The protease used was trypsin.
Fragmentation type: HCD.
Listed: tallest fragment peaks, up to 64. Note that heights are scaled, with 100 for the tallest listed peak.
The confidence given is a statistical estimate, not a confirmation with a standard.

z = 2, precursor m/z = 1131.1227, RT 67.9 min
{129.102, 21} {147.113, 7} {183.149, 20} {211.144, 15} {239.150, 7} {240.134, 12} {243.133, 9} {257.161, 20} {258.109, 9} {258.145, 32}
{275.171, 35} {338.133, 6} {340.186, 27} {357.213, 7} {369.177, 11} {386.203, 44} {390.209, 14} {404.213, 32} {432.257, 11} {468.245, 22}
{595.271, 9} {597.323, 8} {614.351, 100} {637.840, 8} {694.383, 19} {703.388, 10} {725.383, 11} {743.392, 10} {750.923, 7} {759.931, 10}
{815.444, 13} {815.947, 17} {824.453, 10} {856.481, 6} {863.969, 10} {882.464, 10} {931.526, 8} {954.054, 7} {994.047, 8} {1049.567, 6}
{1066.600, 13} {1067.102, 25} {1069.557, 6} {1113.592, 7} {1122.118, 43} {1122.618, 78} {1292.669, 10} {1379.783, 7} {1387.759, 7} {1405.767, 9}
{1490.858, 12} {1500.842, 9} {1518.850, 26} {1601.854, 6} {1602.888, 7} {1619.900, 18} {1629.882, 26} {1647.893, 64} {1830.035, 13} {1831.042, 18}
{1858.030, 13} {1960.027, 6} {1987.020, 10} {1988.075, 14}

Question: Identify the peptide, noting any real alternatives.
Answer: EPEKEIRPALELLEPIEQK
Probability correct: 99%
Competing matches: -

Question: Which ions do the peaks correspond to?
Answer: y1-H2O at 129.102, y1 at 147.113, internal-PI-CO at 183.149, internal-PI at 211.144, internal-EI at 243.133, y2-H2O at 257.161, internal-EQ at 258.109, y2-NH3 at 258.145, y2 at 275.171, b3-H2O at 338.133, internal-LEP at 340.186, y3-H2O at 386.203, y3 at 404.213, internal-PIEQ at 468.245, b5-H2O at 595.271, y5-NH3 at 597.323, y5 at 614.351, b11-H2O++ at 637.840, b12-H2O++ at 694.383, b12++ at 703.388, y6-H2O at 725.383, y6 at 743.392, b13-H2O++ at 750.923, b13++ at 759.931, b14-H2O++ at 815.444, b14-H2O++ iso1 at 815.947, b14++ at 824.453, y7 at 856.481, b15-H2O++ at 863.969, b7 at 882.464, b17++ at 994.047, y18++ at 1066.600, y18++ iso1 at 1067.102, p-H2O++ at 1122.118, p-NH3++ at 1122.618, y12 at 1379.783, b12-H2O at 1387.759, b12 at 1405.767, a13 at 1490.858, b13-H2O at 1500.842, b13 at 1518.850, a14 at 1619.900, b14-H2O at 1629.882, b14 at 1647.893, a16 at 1830.035, a16 iso1 at 1831.042, b16 at 1858.030